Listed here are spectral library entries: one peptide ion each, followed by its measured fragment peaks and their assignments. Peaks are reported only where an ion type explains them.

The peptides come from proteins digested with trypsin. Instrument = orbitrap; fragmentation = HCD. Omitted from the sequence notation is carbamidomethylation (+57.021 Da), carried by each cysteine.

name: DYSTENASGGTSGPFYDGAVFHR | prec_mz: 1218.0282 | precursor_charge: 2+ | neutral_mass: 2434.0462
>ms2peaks
(175.119,510) [y1]
(312.178,264) [y2]
(449.165,225) [b4-18]
(459.247,615) [y3]
(686.373,999) [y6]
(801.393,284) [y7]
(827.883,250) [y16^2]
(964.460,285) [y8]
(1208.585,495) [y10]
(1265.607,785) [y11]
(1352.634,451) [y12]
(1567.726,778) [y15]
(1654.760,731) [y16]
Assignment confidence: 0.99

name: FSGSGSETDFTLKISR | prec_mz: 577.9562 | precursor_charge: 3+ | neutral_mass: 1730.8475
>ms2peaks
(120.081,999) [imm F]
(175.120,43) [y1]
(207.113,361) [a2]
(214.083,76) [int SGS-18]
(232.094,58) [int SGS]
(235.108,140) [b2]
(262.152,116) [y2]
(274.119,100) [b3-18]
(375.236,80) [y3]
(639.840,58) [y11-18^2]
(648.846,55) [y11^2]
(677.361,107) [y12^2]
(740.379,65) [y14-18^2]
(749.377,138) [y14^2]
(792.902,53) [y15^2]
(1209.657,63) [y10]
Assignment confidence: 0.99